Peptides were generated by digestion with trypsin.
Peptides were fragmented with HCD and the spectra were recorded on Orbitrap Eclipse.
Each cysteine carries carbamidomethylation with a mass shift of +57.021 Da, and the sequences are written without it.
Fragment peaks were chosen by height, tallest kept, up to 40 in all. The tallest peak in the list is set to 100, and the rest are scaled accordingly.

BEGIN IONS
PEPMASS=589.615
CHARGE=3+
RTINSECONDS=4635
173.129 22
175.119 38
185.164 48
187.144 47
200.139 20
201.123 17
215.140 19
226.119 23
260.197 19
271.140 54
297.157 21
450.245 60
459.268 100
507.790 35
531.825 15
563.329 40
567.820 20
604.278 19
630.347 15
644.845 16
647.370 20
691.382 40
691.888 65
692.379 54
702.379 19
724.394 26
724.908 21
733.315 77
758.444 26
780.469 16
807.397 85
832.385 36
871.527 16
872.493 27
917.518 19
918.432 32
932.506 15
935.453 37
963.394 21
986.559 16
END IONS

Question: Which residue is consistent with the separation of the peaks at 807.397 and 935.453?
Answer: A gap of 128.056 fits glutamine (Q), residue mass 128.059.

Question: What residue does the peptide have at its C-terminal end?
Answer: Arginine, written R.

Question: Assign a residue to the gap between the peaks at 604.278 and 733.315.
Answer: The difference is 129.037, which corresponds to glutamate (E), residue mass 129.043.

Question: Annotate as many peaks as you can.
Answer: 175.119: y1, 450.245: y3, 563.329: y4, 604.278: b5, 733.315: b6, 807.397: y6, 832.385: b7, 918.432: y7-17, 935.453: y7

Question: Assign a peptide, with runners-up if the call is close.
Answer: KSQMEEVQDELFQR
Confidence: very high, 99%

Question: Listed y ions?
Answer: y1, y3, y4, y6 and y7.